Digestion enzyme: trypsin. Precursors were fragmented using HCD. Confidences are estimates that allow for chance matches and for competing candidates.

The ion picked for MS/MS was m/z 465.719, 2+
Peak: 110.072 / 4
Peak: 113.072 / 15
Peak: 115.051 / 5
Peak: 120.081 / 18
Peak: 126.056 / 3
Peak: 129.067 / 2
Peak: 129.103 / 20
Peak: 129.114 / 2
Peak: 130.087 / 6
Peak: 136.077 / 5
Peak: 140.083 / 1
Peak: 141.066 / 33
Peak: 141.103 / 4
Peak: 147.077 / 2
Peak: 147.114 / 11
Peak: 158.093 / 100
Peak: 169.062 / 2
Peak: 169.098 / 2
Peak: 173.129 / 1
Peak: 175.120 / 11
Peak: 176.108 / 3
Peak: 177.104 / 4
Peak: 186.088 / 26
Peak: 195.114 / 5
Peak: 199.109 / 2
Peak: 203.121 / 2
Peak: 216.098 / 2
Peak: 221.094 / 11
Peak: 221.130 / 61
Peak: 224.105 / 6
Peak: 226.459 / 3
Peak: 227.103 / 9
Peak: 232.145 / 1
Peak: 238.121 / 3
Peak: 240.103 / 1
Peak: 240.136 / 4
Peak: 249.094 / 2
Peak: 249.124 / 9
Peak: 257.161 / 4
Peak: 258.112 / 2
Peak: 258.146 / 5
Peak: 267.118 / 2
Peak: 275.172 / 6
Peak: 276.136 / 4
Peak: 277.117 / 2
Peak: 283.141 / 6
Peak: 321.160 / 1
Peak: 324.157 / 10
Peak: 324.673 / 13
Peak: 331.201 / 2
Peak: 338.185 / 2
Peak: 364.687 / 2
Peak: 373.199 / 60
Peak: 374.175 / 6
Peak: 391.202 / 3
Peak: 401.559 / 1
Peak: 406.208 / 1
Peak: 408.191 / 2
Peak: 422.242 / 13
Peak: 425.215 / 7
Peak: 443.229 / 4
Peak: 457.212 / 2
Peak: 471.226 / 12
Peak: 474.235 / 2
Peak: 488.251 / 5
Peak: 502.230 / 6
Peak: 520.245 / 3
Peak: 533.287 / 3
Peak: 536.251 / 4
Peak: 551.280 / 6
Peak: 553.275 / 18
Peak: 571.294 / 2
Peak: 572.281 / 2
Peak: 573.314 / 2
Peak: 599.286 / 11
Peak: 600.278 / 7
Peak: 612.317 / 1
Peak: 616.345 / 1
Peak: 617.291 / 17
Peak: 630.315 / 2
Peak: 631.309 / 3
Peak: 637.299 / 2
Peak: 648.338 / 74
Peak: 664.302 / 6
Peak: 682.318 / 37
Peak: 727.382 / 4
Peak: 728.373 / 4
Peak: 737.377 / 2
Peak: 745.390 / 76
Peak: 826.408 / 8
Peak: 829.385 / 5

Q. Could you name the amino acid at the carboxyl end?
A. R (arginine).

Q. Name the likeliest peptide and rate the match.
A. TFEQSYR
Est. probability: 99%
Other candidates: none close

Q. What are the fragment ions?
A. 158.093 -> y1-NH3 | 221.130 -> a2 | 682.318 -> y5 | 553.275 -> y4 | 120.081 -> immonium F | 175.120 -> y1 | 249.124 -> b2 | 425.215 -> y3 | 664.302 -> y5-H2O | 829.385 -> y6 | 136.077 -> immonium Y | 536.251 -> y4-NH3 | 408.191 -> y3-NH3 | 338.185 -> y2 | 129.114 -> immonium R | 457.212 -> precursor-NH3(2+) | 321.160 -> y2-NH3

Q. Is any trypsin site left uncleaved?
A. The peptide contains none.

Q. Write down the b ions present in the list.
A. b2.